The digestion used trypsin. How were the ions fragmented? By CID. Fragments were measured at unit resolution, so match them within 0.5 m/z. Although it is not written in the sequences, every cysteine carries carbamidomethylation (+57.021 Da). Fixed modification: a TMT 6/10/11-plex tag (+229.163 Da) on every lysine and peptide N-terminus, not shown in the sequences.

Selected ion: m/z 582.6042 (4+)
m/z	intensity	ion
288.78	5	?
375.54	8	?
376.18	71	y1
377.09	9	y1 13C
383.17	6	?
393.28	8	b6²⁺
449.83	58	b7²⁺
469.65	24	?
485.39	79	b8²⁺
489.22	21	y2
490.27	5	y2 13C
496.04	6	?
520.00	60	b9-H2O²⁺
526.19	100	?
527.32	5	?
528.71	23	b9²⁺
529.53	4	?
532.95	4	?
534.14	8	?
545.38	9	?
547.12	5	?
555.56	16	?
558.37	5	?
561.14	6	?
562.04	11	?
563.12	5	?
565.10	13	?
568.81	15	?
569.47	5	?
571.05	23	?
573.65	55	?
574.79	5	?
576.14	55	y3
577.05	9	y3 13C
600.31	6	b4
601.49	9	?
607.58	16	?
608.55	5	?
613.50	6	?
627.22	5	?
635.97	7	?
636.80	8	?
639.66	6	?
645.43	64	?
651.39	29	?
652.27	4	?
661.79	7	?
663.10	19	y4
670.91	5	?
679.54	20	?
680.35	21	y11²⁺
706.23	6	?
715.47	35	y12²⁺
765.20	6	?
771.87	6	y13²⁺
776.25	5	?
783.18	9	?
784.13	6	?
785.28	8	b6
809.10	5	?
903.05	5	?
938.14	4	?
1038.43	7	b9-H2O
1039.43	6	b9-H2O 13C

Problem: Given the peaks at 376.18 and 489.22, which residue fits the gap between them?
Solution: The residue mass of leucine or isoleucine (L/I) is 113.08, which matches the gap of 113.04.

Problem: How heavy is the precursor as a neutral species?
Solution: The calculation (m/z − 1.00728) × 4 returns 2326.388 Da.

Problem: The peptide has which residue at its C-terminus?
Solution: Lysine, symbol K.

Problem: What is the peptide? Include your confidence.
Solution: ASVLGQLASLPGLDLSSLK (0.99)

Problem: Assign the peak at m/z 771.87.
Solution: m/z 771.87 corresponds to y13²⁺, i.e. the last 13 residues (LASLPGLDLSSLK), charge 2+.

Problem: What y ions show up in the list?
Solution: y1, y2, y3, y4, y11, y12 and y13.

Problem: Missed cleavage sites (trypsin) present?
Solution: No missed cleavages.

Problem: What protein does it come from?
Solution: Complexin-3 (Cplx3, Q8R1B5), residues 120 to 138.